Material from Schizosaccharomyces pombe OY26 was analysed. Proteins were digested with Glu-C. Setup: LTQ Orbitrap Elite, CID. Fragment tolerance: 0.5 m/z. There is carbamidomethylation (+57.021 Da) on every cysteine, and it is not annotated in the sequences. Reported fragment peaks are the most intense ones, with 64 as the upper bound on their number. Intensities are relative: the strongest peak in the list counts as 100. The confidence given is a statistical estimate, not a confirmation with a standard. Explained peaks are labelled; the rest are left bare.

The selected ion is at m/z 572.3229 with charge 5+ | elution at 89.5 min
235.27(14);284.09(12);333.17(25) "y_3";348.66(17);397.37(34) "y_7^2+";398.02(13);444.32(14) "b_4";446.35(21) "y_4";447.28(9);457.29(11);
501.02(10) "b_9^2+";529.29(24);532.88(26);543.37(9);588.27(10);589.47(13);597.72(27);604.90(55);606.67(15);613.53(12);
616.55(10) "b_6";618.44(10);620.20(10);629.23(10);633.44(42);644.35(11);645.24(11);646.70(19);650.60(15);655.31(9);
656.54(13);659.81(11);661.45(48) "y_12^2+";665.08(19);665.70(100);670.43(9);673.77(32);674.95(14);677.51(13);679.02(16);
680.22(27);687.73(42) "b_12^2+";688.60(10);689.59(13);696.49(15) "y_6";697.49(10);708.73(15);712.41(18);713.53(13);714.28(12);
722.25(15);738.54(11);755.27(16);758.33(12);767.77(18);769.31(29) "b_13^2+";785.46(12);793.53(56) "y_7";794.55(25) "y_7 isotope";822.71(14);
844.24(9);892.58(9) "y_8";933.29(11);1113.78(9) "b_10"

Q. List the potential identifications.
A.
1. SLKDTAERVLPYYKSTIVPHILKGE | 99%

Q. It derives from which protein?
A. Phosphoglycerate mutase (gpm1, P36623), residues 132 to 156.